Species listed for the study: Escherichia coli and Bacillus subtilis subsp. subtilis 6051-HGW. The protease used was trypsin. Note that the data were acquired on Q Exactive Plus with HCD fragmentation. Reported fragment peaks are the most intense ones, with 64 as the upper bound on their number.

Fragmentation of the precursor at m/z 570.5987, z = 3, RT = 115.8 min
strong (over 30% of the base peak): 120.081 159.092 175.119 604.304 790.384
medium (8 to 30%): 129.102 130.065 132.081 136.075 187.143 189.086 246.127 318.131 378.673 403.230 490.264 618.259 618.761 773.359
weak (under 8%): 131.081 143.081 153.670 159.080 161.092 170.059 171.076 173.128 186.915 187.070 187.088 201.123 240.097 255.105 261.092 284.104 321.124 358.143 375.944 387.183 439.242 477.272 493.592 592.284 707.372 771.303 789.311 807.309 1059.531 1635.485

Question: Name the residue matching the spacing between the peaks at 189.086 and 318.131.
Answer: Spacing 129.045 -> glutamate (E), residue mass 129.043.

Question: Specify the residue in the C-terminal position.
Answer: R, arginine.

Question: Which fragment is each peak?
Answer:
| m/z | ion |
|---|---|
| 175.12 | y1 |
| 403.23 | y3 |
| 490.26 | y4 |
| 604.30 | y5 |
| 790.38 | y6 |
| 189.09 | b2 |
| 318.13 | b3 |
| 773.36 | y6-NH3 |
| 387.18 | y6-NH3^2+ |
| 171.08 | b2-H2O |
| 789.31 | b7-H2O |
| 161.09 | a2 |
| 173.13 | SI-CO internal |
| 201.12 | SI internal |
| 261.09 | EM internal |
| 159.09 | immonium W |

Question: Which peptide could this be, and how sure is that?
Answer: TSEMEQTLWNSIDR
Conf.: 0.99
Could also be: none

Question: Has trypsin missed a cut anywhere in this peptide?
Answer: Zero missed sites.